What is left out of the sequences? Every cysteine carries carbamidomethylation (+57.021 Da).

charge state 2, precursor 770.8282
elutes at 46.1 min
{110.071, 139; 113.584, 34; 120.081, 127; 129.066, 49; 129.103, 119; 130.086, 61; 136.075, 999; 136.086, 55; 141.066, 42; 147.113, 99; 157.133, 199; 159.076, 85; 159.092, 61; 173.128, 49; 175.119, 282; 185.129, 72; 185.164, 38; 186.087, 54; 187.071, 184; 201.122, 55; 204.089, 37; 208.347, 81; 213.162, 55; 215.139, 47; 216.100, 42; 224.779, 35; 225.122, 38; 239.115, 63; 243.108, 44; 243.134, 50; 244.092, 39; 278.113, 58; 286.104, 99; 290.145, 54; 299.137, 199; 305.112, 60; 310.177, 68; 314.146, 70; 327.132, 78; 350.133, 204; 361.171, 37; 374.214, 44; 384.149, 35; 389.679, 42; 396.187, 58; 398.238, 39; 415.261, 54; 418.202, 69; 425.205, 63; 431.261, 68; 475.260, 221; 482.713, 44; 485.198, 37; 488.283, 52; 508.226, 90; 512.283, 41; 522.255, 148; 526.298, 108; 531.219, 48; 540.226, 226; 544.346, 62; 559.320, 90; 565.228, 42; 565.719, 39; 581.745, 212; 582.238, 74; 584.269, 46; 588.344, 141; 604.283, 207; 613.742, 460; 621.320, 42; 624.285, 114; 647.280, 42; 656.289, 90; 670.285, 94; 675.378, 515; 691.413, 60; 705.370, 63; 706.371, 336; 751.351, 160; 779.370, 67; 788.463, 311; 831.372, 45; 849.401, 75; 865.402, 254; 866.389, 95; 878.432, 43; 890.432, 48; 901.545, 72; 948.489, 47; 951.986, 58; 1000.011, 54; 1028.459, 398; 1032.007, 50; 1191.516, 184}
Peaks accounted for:
- 175.12: y1
- 290.15: y2
- 418.20: y3
- 604.28: y4
- 751.35: y5
- 865.40: y6
- 1028.46: y7
- 1191.52: y8
- 187.07: b2
- 350.13: b3
- 159.08: a2
- 120.08: Imm-F
- 136.08: Imm-Y
- 159.09: Imm-W
Sequence: GEYYYNFWQDR, 0.99
PTMs: none; Molecular formula: C73H89N17O21; Theoretical neutral mass: 1539.6419 Da; Explained intensity: 31%; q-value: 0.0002; Precursor neutral mass: 1539.642 Da

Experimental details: Protease used: trypsin. Instrument: Q Exactive, HCD.